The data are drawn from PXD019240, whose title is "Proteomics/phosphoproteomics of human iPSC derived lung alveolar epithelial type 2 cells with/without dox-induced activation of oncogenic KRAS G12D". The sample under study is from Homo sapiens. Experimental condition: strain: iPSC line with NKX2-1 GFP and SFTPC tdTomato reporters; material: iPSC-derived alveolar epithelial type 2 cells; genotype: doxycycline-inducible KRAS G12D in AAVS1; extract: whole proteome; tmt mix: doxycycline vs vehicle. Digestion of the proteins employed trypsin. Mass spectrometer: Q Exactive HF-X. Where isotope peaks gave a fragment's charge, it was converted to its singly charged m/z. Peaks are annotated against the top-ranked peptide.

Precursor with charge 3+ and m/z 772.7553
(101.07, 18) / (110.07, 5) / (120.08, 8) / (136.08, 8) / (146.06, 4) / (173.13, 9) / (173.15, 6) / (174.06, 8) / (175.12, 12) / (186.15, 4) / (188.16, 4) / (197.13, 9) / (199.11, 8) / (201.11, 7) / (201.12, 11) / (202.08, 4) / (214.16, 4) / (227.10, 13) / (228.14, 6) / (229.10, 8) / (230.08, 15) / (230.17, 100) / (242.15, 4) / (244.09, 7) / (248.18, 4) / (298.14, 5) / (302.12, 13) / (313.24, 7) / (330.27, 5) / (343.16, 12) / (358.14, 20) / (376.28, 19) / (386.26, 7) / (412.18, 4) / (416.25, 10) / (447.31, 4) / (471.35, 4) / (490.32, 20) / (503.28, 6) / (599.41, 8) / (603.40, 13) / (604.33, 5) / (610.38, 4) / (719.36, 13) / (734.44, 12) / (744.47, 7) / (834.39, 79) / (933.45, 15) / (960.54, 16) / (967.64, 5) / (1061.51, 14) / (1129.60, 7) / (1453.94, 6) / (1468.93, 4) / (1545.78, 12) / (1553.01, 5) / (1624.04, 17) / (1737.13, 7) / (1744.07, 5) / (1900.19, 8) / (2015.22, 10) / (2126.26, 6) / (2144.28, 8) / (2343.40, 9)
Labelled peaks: 376.28 is y1 | 490.32 is y2 | 603.40 is y3 | 734.44 is y4 | 960.54 is y6 | 174.06 is b1 | 302.12 is b2 | 1129.60 is b7 | 146.06 is a1 | 101.07 is immonium Q | 230.17 is tag ion
Potential peptides: {"(ac)-MQLK(tmt)PMEINPEMLNK(tmt)": 0.99}
Mods: acetylation on the N-terminus, a TMT 6/10/11-plex tag on K4 and a TMT 6/10/11-plex tag on K15; Molecular formula: C96[13C]8H176N22[15N]2O28S3; Theoretical neutral mass: 2315.2457 Da; Precursor mass error: -0.7 ppm; Share of listed intensity explained: 32%; Cleavages seen: 8 of 14; Source protein: Ubiquitin carboxyl-terminal hydrolase isozyme L1 (UCHL1, P09936); Species: Homo sapiens; Measured neutral mass: 2315.244 Da